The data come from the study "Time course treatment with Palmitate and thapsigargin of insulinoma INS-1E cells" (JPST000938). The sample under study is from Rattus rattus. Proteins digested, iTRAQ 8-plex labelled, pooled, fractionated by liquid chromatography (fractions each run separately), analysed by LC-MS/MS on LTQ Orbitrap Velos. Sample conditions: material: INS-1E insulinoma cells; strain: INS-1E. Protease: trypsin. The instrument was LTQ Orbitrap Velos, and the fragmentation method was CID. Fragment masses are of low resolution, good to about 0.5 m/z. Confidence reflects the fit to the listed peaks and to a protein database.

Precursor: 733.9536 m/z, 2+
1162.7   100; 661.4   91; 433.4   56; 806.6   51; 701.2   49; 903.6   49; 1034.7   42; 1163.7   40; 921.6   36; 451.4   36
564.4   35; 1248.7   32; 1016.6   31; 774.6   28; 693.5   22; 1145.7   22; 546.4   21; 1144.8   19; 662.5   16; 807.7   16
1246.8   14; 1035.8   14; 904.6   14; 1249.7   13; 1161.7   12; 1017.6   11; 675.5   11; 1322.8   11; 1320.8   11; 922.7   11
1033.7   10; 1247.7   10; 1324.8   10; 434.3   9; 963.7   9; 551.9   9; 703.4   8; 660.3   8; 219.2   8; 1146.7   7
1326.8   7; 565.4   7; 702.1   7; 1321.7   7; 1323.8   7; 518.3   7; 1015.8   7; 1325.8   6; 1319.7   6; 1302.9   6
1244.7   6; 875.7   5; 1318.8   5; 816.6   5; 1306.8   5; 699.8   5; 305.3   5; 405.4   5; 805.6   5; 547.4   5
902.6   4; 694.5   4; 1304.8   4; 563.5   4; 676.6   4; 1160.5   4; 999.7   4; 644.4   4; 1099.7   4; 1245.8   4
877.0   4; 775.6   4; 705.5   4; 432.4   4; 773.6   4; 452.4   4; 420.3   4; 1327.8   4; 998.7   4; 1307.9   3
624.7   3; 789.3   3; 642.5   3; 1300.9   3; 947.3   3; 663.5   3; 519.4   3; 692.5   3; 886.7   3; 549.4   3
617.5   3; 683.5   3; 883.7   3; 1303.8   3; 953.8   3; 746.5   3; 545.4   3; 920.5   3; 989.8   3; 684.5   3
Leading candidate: [iTRAQ8plex]-QLDLELK[iTRAQ8plex]
Conf.: 65%
Other candidates: [iTRAQ8plex]-QLDIELK[iTRAQ8plex], 35%
I/L variants: identical fragment masses.
Precursor neutral mass: 1465.893 Da
Annotated peaks (first sequence): b3 661.4 | b1 433.4 | y4 806.6 | b5 903.6 | y6 1034.7 | y5 921.6 | y1 451.4 | y2 564.4 | b6 1016.6 | b4 774.6 | y3 693.5 | b2 546.4 | b3 iso1 662.5 | y4 iso1 807.7 | y6 iso1 1035.8 | b6 iso1 1017.6 | y3-H2O 675.5 | y5 iso1 922.7 | b1 iso1 434.3 | y2 iso1 565.4 | a1 405.4 | y3 iso1 694.5 | b6-NH3 999.7 | b3-NH3 644.4 | b4 iso1 775.6 | y1 iso1 452.4 | b6-H2O 998.7